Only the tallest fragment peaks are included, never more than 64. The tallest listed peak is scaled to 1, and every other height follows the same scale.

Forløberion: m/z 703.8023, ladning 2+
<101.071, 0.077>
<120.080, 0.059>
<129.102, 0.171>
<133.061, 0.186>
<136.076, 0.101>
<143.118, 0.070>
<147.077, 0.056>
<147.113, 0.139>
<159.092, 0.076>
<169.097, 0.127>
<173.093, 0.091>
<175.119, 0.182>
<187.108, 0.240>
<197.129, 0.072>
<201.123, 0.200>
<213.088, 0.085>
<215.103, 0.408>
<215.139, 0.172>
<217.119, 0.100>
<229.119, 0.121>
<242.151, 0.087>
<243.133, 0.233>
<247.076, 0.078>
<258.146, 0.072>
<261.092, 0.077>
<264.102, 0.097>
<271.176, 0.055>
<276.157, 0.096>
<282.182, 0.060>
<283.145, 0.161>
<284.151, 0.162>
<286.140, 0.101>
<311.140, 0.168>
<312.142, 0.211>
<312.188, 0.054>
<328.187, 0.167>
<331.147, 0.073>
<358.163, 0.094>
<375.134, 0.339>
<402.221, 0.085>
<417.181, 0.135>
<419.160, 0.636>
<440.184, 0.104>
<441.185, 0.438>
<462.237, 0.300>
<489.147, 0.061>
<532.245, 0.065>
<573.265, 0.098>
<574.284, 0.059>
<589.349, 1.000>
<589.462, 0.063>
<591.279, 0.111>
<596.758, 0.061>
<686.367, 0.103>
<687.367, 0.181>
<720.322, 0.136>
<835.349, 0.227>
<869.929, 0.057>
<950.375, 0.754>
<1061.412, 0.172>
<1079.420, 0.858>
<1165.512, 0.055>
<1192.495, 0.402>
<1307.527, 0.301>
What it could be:
* VDIEDDEEWEK (99%)
Formula: C60H87N13O26; Calculated monoisotopic mass: 1405.5885 Da; Matched intensity: 43%; Bond coverage: 10 of 10; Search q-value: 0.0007; Stretches of unproven order: none
Annotation:
y(1) 147.113
y(2) 276.157
y(3) 462.237
y(4) 591.279
y(5) 720.322
y(6) 835.349
y(7) 950.375
y(8) 1079.420
y(9) 1192.495
y(9) 2+ 596.758
y(10) 1307.527
b(2) 215.103
b(3) 328.187
y(1)-H2O 129.102
y(2)-H2O 258.146
y(4)-H2O 573.265
y(8)-H2O 1061.412
a(2) 187.108
internal DIE 358.163
internal EDDE 489.147
Imm-W 159.092

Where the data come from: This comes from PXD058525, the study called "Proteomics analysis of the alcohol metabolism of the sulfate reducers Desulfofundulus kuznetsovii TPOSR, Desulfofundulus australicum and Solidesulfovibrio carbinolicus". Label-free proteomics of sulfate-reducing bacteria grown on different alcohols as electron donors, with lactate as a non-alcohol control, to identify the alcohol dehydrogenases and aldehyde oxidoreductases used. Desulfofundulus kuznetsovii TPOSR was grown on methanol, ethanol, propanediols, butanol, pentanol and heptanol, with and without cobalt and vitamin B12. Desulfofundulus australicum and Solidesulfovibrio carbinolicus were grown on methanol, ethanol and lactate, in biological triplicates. Mid-exponential cells pelleted, sonicated, reduced (DTT), urea-denatured, acrylamide-alkylated, protein aggregation capture on magnetic beads, on-bead trypsin digestion, C8 cleanup; label-free nLC-MS/MS on Orbitrap Exploris 480. Sample conditions: organism: Desulfofundulus kuznetsovii; strain: TPOSR; material: cells; genotype: wild type; treatment: electron donor: butanol; dose: 5 mM; medium: sulfate basal medium with cobalt and vitamin B12; time: mid-exponential phase; setting: 55 °C. Digested with trypsin. MS/MS on Orbitrap Exploris 480, fragmentation by HCD.